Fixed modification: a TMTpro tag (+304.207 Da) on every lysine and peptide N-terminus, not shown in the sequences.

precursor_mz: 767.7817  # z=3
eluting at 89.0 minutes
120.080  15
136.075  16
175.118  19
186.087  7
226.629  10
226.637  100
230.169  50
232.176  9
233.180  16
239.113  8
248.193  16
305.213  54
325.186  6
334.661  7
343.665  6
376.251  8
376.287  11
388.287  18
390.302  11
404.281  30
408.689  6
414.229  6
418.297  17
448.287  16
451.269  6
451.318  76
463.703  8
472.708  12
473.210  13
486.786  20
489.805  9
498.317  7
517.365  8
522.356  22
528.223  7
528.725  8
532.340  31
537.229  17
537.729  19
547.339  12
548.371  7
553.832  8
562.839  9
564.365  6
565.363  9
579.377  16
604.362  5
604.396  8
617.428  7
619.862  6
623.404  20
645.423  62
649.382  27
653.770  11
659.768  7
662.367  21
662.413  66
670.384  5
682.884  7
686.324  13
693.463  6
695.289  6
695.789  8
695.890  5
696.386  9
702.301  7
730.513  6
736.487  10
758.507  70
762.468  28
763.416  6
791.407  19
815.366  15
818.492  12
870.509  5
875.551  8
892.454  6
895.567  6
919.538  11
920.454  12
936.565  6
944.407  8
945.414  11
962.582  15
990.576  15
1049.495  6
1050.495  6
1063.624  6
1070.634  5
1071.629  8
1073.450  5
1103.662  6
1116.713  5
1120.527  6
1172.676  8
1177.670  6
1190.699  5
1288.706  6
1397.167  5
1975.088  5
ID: VLSVDTALSIQAHPNK [secure, 99%]
Chemical formula: C90[13C]14H175N23[15N]4O30; Theoretical neutral mass: 2300.3349 Da; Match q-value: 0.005; Taxon: Mus musculus; Order not fixed by the main ion series: V4-D5, I10-Q11, A12-H13
Fragment assignments: 305.213 = intact tag; 376.287 = a1; 404.281 = b1; 451.318 = y1; 517.365 = b2; 565.363 = y2; 604.396 = b3; 662.413 = y3; 818.492 = b5; 870.509 = y5; 919.538 = b6; 962.582 = a7; 990.576 = b7; 1103.662 = b8; 1172.676 = b9-H2O; 1190.699 = b9

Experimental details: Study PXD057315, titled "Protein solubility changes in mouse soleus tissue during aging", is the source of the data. The sample originates from Mus musculus. Tissue fractions run on short gels, in-gel trypsin digestion, 18-plex TMT labelling, basic pH reverse phase fractionation, nano C18 LC-MS/MS (90 min gradient) on Orbitrap Exploris 480, data-dependent HCD. The sample: run type: fraction series; material: soleus muscle; fraction: 30. The proteins had been digested by trypsin. How were the spectra acquired? On Orbitrap Exploris 480, using HCD.